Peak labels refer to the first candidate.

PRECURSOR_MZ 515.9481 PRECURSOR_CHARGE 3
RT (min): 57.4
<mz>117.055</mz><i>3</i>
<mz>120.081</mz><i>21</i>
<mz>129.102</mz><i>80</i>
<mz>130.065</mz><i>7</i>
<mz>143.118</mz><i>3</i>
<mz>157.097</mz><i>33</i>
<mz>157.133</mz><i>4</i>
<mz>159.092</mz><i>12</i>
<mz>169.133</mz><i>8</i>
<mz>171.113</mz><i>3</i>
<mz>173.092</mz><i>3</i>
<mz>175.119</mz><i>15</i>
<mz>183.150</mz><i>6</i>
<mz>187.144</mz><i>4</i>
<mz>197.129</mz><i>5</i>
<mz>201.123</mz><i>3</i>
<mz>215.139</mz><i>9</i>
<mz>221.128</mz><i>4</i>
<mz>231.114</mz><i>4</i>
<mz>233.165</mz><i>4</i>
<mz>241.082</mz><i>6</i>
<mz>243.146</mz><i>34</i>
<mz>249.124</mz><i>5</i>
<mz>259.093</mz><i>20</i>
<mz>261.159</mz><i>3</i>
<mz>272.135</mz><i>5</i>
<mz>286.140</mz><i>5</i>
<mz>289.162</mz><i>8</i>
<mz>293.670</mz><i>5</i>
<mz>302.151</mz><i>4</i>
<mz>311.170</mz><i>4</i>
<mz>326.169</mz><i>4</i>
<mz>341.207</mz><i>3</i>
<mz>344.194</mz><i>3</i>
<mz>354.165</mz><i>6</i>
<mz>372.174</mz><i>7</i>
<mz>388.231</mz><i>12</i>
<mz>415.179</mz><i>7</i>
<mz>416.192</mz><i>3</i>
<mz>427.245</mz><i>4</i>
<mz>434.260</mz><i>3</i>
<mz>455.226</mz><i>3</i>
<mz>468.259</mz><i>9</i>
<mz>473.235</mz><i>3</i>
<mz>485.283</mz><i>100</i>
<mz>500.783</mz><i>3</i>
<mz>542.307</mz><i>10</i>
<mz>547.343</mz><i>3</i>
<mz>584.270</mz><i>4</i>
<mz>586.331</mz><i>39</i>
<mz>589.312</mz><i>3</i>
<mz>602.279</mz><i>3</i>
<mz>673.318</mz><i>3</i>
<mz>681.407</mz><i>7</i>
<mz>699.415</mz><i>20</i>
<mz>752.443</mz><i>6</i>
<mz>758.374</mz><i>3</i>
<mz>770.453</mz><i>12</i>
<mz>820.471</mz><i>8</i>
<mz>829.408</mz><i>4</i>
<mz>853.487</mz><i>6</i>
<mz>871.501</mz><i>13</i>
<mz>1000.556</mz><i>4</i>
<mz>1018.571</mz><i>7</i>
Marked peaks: 175.119 is y1, 289.162 is y2, 388.231 is y3, 485.283 is y4, 243.146 is y4^2, 586.331 is y5, 293.670 is y5^2, 699.415 is y6, 770.453 is y7, 871.501 is y8, 1018.571 is y9, 157.097 is b2, 286.140 is b3, 415.179 is b4, 272.135 is y2-17, 468.259 is y4-17, 681.407 is y6-18, 341.207 is y6-18^2, 752.443 is y7-18, 853.487 is y8-18, 427.245 is y8-18^2, 1000.556 is y9-18, 500.783 is y9-18^2, 758.374 is b7-18, 829.408 is b8-18, 129.102 is a2, 169.133 is int(PV-28), 173.092 is int(TA), 187.144 is int(LT-28), 197.129 is int(PV), 215.139 is int(LT), 221.128 is int(FT-28), 231.114 is int(FT-18), 233.165 is int(IF-28), 241.082 is int(EE-18), 249.124 is int(FT), 259.093 is int(EE), 261.159 is int(IF), 311.170 is int(PVN), 354.165 is int(EEI-18), 372.174 is int(EEI), 120.081 is imm. F
Top candidate: GVEEIFTALTPVNR 0.99
Monoisotopic mass: 1544.8199 Da | Bonds covered: 12 of 13

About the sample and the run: This one is from Frankia alni ACN14a. The proteins had been digested by trypsin. Instrument: Q Exactive.